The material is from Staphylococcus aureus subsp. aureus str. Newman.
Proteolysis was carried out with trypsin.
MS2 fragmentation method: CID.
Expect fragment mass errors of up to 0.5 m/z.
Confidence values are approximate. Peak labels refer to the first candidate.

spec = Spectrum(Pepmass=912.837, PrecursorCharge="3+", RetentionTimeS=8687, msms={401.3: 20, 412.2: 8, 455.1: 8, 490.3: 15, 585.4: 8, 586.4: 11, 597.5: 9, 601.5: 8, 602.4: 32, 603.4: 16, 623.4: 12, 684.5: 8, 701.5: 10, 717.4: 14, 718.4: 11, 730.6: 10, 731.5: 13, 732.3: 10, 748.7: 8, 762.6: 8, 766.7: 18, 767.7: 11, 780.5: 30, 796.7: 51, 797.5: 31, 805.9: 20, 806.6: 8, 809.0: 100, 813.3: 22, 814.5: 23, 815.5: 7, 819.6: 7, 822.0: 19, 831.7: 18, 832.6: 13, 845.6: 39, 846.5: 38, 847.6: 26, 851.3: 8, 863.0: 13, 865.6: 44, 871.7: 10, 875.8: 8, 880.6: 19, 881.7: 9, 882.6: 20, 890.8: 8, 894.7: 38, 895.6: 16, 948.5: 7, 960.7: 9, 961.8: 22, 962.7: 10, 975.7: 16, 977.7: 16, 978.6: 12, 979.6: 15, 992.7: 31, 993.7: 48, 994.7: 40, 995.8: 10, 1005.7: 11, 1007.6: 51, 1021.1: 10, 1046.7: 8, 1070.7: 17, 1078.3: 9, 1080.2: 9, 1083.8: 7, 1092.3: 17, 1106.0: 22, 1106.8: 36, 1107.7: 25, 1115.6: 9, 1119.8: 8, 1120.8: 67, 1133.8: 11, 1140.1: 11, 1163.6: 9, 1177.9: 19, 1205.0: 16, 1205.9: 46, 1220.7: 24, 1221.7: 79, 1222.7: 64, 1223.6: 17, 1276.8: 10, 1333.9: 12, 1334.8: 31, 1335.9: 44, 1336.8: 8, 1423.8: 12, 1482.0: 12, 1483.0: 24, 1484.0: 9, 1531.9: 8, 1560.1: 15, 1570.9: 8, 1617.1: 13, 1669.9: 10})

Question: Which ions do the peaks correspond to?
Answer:
ion	m/z
y5+	597.5
y8+	882.6
y11+	1205.9
y12+	1333.9
y14+	1560.1
y14++	780.5
y15+	1617.1
y15++	809.0
y16++	865.6
y20++	1115.6
y22++	1221.7
b5+	623.4
b7++	455.1
b8+	1007.6
b9+	1120.8
b10+	1177.9
b13+	1531.9
b13++	766.7
b15++	871.7
b19++	1070.7
b21++	1163.6
b7-H2O+	890.8
b23++ or y23-H2O++	1276.8

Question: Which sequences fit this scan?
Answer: R(+10)QNVDWVVIGPEQPLIDGLADILR(+10), probability 0.99

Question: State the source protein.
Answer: Phosphoribosylamine--glycine ligase (purD, A0A0H3K7Y5), residues 61 to 84.

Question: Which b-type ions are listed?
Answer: b5, b7, b8, b9, b10, b13, b15, b19 and b21.

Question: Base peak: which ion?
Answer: The peak at m/z 809.0 belongs to y15++, i.e. the last 15 residues (GPEQPLIDGLADILR), charge 2+.